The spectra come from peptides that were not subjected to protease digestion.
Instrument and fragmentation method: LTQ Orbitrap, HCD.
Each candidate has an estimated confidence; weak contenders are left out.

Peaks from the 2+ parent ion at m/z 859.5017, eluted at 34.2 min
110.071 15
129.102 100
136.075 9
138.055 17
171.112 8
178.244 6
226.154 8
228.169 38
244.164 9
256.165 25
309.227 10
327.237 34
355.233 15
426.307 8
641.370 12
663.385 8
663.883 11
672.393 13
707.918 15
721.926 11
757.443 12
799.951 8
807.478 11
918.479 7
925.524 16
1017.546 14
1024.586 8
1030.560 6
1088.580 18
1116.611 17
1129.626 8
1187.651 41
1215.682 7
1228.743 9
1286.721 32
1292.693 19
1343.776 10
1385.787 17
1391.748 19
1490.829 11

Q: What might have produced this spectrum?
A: VKVVYVARNAKDVAVS [99%]

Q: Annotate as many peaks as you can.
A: 1030.56: y10 | 1129.63: y11 | 1292.69: y12 | 1391.75: y13 | 1490.83: y14 | 228.17: b2 | 327.24: b3 | 426.31: b4 | 1228.74: b11 | 1343.78: b12 | 672.39: b12²⁺ | 721.93: b13²⁺ | 757.44: b14²⁺ | 309.23: b3-H2O | 663.39: b12-H2O²⁺ | 663.88: b12-NH3²⁺ | 136.08: Y immonium